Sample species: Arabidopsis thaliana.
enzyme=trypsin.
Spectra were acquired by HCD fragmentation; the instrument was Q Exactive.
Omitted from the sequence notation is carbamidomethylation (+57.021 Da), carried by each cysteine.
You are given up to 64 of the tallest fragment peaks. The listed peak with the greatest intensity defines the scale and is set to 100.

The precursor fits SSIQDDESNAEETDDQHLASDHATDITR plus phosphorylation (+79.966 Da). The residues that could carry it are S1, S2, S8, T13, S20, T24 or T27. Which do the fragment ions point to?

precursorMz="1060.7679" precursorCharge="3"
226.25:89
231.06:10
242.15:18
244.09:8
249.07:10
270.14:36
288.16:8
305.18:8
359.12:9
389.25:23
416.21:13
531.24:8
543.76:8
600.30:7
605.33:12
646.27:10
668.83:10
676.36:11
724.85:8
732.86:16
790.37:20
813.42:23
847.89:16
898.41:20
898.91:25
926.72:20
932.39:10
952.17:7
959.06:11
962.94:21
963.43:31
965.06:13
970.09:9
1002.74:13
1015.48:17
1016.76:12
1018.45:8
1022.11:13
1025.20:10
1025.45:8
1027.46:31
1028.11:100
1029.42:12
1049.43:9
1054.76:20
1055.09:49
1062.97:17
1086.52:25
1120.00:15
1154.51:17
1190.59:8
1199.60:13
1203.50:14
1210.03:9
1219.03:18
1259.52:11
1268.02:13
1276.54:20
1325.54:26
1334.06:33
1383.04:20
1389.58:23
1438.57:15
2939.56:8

The ion evidence from y16^2 at 898.41, y17^2 at 962.94 and y18^2 at 1027.46 matches a modified S8 and not a modification on T13. Checked against y21^2 at 1203.50, y23^2 at 1325.54 and y24^2 at 1383.04: S8 fits, no fit for S2. S8 accounts for y21^2 at 1203.50, y23^2 at 1325.54 and y24^2 at 1383.04, which S1 cannot do. Position of the modification: S8. Written out: SSIQDDES[Phospho]NAEETDDQHLASDHATDITR.

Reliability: 99%
What each peak is:
DD internal	231.06
IQ internal	242.15
QD internal	244.09
b3-18	270.14
b3	288.16
QDD internal	359.12
y3	389.25
b4	416.21
b5	531.24
y10^2	543.76
y11^2	600.30
y5	605.33
b6	646.27
y12^2	668.83
y6	676.36
y13^2	732.86
y14^2	790.37
y7	813.42
y15^2	847.89
y16^2	898.41
y16^2+i	898.91
y17^2	962.94
y17^2+i	963.43
y25^3	965.06
y26^3	1002.74
y9	1015.48
y18-18^2	1018.45
y18^2	1027.46
precursor-98^3	1028.11
b10-98	1029.42
precursor-18^3	1054.76
precursor-17^3	1055.09
y19^2	1062.97
y10	1086.52
y20^2	1120.00
y21-98^2	1154.51
y11	1199.60
y21^2	1203.50
y22-98^2	1219.03
y22^2	1268.02
y23-98^2	1276.54
y23^2	1325.54
y24-98^2	1334.06
y24^2	1383.04
y25-17^2	1438.57